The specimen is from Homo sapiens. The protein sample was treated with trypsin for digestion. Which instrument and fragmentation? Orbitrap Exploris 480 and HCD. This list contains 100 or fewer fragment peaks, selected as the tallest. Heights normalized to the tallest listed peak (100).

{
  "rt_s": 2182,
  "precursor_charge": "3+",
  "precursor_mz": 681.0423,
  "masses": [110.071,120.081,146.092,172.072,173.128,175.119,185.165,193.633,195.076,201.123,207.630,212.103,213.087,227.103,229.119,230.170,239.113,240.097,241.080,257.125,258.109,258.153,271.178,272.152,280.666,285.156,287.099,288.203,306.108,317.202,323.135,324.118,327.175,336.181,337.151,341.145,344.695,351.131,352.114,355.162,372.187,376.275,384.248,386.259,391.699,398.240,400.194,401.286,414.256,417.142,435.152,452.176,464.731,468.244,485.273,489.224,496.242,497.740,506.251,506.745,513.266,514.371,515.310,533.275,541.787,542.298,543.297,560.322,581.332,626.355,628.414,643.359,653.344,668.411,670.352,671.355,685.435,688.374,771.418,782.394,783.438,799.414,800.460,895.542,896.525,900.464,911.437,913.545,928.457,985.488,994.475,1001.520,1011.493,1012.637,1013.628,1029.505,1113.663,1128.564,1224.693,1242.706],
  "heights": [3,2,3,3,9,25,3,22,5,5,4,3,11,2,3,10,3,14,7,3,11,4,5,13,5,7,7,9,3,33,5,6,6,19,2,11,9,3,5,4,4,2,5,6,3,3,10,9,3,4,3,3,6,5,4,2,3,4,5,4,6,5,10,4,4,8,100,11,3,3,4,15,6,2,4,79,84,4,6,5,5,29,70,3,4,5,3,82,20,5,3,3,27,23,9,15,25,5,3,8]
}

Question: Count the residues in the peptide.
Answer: A total of 16 residues.

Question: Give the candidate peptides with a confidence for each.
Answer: [+229.1629]-SPEQQETVLDGNLIIR
Reliability: high, 99%

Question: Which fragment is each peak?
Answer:
172.07  internal GN
173.13  internal TV-CO
175.12  y1
201.12  internal TV
227.10  internal PE
229.12  internal LD
230.17  cleaved tag
240.10  internal EQ-H2O
257.13  internal QQ
258.11  internal EQ
271.18  y2-NH3
285.16  internal GNL
287.10  internal DGN
288.20  y2
317.20  b1
337.15  internal PEQ-H2O
355.16  internal PEQ
386.26  a2
398.24  internal GNLI
401.29  y3
414.26  b2
514.37  y4
543.30  b3
628.41  y5
643.36  a4
653.34  b4-H2O
668.41  y6-NH3
671.36  b4
685.44  y6
771.42  a5
782.39  b5-NH3
783.44  y7-NH3
799.41  b5
800.46  y7
895.54  y8-H2O
896.53  y8-NH3
900.46  a6
911.44  b6-NH3
913.55  y8
928.46  b6
1011.49  b7-H2O
1029.51  b7
1113.66  y10
1128.56  b8
1224.69  y11-H2O
1242.71  y11

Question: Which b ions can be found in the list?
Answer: b1, b2, b3, b4, b5, b6, b7 and b8.

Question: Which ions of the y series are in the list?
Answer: y1, y2, y3, y4, y5, y6, y7, y8, y10 and y11.

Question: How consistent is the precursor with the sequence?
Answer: m/z calculated: 681.0424. Resulting error: -0.2 ppm.